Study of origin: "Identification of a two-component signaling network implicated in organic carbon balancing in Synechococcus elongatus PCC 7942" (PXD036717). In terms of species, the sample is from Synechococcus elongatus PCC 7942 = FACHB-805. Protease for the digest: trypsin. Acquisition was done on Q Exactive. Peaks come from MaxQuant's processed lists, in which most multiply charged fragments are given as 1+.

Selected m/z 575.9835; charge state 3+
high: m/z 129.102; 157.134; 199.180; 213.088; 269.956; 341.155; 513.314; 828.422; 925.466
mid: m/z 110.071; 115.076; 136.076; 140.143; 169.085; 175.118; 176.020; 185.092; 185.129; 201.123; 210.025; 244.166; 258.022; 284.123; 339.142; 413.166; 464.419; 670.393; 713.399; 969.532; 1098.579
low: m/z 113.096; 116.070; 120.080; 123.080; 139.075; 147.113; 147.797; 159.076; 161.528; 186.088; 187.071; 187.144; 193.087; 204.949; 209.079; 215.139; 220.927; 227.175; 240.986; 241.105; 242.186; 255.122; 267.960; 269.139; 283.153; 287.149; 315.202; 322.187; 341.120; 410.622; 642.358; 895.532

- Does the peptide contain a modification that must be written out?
  Negative.

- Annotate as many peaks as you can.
  a2: 157.13
y1-H2O: 129.10
y2: 244.17
b2: 185.13
y9: 969.53
y10: 1098.58
y6: 670.39
y1: 147.11
y3: 315.20

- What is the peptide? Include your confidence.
  1. LASDLKELGEVQQAPK (prob. 99%)

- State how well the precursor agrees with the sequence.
  Calculation gives m/z 575.9842, hence an error of -1.3 ppm.

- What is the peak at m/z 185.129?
  m/z 185.129, ion b2, the first 2 residues (LA), charge 1+.